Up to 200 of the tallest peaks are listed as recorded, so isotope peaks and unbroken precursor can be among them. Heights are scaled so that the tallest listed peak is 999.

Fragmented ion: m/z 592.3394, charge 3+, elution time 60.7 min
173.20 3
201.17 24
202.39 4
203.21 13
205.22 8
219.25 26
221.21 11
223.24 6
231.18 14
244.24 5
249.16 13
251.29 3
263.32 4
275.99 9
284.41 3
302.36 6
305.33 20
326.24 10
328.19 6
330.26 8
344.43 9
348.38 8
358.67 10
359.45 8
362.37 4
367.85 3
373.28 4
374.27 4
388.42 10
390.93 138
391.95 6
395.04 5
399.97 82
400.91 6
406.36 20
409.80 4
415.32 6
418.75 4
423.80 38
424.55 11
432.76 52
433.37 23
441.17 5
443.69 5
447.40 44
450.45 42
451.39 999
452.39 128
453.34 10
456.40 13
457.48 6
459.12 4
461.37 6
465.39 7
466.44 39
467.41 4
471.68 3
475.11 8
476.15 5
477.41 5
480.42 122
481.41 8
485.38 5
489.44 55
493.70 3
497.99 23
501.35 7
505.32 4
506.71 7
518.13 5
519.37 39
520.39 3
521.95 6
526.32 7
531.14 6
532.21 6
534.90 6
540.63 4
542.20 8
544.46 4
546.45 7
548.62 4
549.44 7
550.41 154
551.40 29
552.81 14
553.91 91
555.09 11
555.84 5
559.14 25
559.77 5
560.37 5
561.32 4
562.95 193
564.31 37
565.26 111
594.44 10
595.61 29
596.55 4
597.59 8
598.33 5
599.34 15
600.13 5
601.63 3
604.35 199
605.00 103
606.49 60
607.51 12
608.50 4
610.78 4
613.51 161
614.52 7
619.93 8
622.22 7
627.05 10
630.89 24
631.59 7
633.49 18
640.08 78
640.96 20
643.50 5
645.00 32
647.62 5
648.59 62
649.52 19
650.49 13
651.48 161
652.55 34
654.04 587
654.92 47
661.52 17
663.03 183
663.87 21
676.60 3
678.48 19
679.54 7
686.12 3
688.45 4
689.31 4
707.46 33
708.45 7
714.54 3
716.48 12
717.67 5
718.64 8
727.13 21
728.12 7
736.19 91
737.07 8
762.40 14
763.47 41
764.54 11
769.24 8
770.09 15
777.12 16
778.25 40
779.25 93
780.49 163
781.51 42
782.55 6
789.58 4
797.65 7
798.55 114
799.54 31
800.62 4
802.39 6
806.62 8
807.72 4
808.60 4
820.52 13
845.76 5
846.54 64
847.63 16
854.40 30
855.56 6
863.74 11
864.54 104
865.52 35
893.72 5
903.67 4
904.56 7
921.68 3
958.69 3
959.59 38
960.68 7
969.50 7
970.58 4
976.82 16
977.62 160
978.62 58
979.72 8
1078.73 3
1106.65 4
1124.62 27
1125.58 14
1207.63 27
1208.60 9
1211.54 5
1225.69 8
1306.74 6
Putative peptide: [iTRAQ8plex]-TIEDTLM[Oxidation]TVK[iTRAQ8plex] - 0.99
Mods: an iTRAQ 8-plex tag on the N-terminus, oxidation on M7 and an iTRAQ 8-plex tag on K10
Elemental formula: C63[13C]14H135N17[15N]2O25S
Bond coverage: 8 of 9
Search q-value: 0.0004
Protein match: Arfaptin-1 (Arfip1, Q9JHU5)
Location: 242-251
Observed mass: 1773.996 Da
Annotated peaks:
451.39: y1
550.41: y2
651.48: y3
798.55: y4
399.97: y4++
564.31: y7++
519.37: b2
648.59: b3
763.47: b4
864.54: b5
432.76: b5++
977.62: b6
489.44: b6++
1124.62: b7
562.95: b7++
613.51: b8++
663.03: b9++
780.49: y4-H2O
447.40: y5-H2O++
497.99: y6-H2O++
846.54: b5-H2O
423.80: b5-H2O++
959.59: b6-H2O
480.42: b6-H2O++
553.91: b7-H2O++
604.35: b8-H2O++
654.04: b9-H2O++
452.39: y1 M+1
520.39: b2 M+1
551.40: y2 M+1
649.52: b3 M+1
652.55: y3 M+1
764.54: b4 M+1
799.54: y4 M+1
847.63: b5-H2O M+1
865.52: b5 M+1
960.68: b6-H2O M+1
978.62: b6 M+1
1125.58: b7 M+1

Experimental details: The sample analysed here came from Rattus rattus. Recorded for this sample: material: INS-1E insulinoma cells; strain: INS-1E. The protein sample was treated with trypsin for digestion. Acquired on LTQ Orbitrap Velos with CID. Fragment tolerance: 0.5 m/z.